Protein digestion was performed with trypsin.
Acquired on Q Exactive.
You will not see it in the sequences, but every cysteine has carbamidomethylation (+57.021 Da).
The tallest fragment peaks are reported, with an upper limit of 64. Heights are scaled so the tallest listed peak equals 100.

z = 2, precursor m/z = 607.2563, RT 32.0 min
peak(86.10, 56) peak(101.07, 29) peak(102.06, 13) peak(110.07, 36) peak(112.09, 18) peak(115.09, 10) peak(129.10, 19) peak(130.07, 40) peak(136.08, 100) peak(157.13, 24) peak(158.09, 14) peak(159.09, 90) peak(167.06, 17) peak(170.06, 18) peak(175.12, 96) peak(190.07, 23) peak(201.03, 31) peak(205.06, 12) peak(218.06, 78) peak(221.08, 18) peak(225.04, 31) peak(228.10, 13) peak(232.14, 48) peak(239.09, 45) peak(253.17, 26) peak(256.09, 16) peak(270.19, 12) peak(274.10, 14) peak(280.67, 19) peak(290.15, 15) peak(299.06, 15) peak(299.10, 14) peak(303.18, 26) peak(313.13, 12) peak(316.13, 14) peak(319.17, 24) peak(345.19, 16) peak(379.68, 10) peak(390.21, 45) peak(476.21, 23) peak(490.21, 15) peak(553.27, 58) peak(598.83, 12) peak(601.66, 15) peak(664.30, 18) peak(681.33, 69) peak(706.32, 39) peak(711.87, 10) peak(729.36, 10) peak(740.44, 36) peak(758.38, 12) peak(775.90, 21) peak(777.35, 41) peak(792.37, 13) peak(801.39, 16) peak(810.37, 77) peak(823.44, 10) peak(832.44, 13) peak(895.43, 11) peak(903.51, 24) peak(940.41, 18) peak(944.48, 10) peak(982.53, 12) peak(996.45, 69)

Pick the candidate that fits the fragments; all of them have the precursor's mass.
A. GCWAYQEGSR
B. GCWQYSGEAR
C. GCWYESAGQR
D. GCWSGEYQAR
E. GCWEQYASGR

Choose E, GCWEQYASGR. Counting the matched b and y ions gives 5 for A, 4 for B, 5 for C, 4 for D and 9 for E.

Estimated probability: 99%
Peak labels: 101.07 imm(Q), 102.06 imm(E), 112.09 imm(R-NH3), 136.08 imm(Y), 158.09 y1-NH3, 159.09 imm(W), 175.12 y1, 190.07 a2, 218.06 b2, 232.14 y2, 316.13 int. WE, 319.17 y3, 390.21 y4, 490.21 y8-NH3^2, 553.27 y5, 664.30 y6-NH3, 681.33 y6, 792.37 y7-H2O, 810.37 y7, 996.45 y8